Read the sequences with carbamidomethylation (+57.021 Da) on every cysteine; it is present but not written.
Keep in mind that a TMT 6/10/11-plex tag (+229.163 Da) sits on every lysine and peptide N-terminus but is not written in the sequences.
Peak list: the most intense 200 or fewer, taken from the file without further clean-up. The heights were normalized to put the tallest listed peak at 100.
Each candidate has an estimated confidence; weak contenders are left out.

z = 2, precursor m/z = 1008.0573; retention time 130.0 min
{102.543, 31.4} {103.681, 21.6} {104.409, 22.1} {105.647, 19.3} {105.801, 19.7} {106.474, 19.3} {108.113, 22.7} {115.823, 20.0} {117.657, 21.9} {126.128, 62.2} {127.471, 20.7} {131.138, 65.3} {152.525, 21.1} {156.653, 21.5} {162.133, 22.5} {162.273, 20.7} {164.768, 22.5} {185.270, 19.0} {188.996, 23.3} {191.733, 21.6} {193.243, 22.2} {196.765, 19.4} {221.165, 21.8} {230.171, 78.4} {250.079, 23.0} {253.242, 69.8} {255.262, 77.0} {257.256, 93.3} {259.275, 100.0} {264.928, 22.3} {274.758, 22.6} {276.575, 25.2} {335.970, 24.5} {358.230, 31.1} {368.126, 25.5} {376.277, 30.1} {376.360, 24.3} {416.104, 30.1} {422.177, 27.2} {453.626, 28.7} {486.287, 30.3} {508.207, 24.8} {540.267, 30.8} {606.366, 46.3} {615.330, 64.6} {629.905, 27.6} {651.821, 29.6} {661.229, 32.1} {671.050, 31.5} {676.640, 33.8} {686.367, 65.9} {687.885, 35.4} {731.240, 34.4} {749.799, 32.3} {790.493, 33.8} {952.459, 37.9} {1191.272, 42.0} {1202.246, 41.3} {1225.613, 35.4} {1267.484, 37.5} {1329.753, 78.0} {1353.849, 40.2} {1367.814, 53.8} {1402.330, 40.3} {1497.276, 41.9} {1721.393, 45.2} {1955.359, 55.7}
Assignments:
mz,ion
376.277,y1 +K
606.366,y3 +TE
790.493,y5 +LA
1329.753,y10
358.230,b1 +Q
486.287,b2 +Q
615.330,b3 +E
686.367,b4 +A
1225.613,b9
230.171,intact tag
126.128,reporter
131.138,reporter
Ranked matches:
1. QQEAPVIDDLATEK	99%
Theoretical neutral mass: 2014.0988 Da
Share of listed intensity explained: 26%
Bond coverage: 7 of 13
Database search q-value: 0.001
Source protein: Spectrin alpha (MGAL_10B045158, A0A8B6D810)
Position in protein: 973-986

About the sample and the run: The sample comes from Mytilus galloprovincialis. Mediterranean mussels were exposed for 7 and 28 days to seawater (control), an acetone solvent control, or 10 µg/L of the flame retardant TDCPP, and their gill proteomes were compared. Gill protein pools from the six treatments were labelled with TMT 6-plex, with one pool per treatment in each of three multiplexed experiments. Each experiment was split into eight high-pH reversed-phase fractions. The sample: run type: fraction series; material: gills; mixed conditions: control, solvent control (acetone) and TDCPP 10 µg/L at 7 and 28 days; extract: high pH reversed-phase peptide fraction; fraction: fraction 1. The protease here was trypsin. Instrument = LTQ Orbitrap Elite.